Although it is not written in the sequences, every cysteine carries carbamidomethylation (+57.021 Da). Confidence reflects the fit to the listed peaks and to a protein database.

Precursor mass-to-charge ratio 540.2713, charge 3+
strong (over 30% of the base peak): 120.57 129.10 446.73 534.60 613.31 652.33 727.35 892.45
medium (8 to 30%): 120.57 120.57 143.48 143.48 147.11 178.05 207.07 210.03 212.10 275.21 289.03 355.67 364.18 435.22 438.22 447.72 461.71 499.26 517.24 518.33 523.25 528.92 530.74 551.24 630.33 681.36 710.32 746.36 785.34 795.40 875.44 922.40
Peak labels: y1+ 147.11, y2+ 275.21, y5+ 518.33, y6+ 681.36, y7+ 795.40, y8+ 892.45, y8++ 446.73, b4+ 499.26, b5+ 613.31, b6+ 727.35, b6++ 364.18, b9++ 551.24, y1-H2O+ 129.10, y8-NH3+ 875.44, y8-NH3++ 438.22, b6-NH3+ 710.32, b6-NH3++ 355.67, parent-NH3+++ 534.60, internal NP 212.10
Match: IRNDNNPNM[+31.9898]SGVKK, strong, 90%
Modifications: dioxidation on M9; Calculated monoisotopic mass: 1617.7893 Da; Precursor mass error: +1.7 ppm; Matched intensity: 61%; Species: Caenorhabditis elegans; Measured neutral mass: 1617.792 Da; Order taken from the database: I1-D4, S10-V12

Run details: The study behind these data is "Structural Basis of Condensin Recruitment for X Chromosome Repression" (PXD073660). Organism of origin: Caenorhabditis elegans. Sample details: treatment: BS3 cross-linking; dose: 0.5 mM BS3; extract: in-gel trypsin digest of cross-linked bands. Protease: trypsin. Instrument | Orbitrap Ascend.